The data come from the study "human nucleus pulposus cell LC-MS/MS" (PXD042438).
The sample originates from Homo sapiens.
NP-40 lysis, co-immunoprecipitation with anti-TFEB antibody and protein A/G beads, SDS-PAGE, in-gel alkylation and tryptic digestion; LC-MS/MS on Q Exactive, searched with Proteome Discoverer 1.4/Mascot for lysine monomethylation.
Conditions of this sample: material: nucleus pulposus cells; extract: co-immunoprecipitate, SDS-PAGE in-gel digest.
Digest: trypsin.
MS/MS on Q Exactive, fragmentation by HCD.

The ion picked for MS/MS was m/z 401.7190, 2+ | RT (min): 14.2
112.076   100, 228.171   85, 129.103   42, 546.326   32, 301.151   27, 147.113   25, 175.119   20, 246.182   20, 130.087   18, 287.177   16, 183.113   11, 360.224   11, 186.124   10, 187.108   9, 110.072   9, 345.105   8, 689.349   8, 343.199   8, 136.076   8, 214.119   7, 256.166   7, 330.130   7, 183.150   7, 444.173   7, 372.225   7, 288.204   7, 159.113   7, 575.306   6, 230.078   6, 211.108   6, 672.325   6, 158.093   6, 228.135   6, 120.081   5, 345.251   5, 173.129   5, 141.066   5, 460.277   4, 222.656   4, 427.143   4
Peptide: LNDDVVK 0.99
PTMs: none | Calculated monoisotopic mass: 801.4232 Da | Mass error: +0.3 ppm | Cleavages seen: 6 of 6 | Protein match: Caveolin-1 (CAV1, Q03135) | Location: 59-65 | Taxon: Homo sapiens | Measured neutral mass: 801.423 Da | Cleavage: one end was not made by the enzyme
Interpreted peaks: y_1-H2O = 129.103, y_1-NH3 = 130.087, y_1 = 147.113, b_2-NH3 = 211.108, b_2 = 228.135, y_2-H2O = 228.171, y_2 = 246.182, y_3 = 345.251, y_4 = 460.277, y_5 = 575.306, y_6-NH3 = 672.325, y_6 = 689.349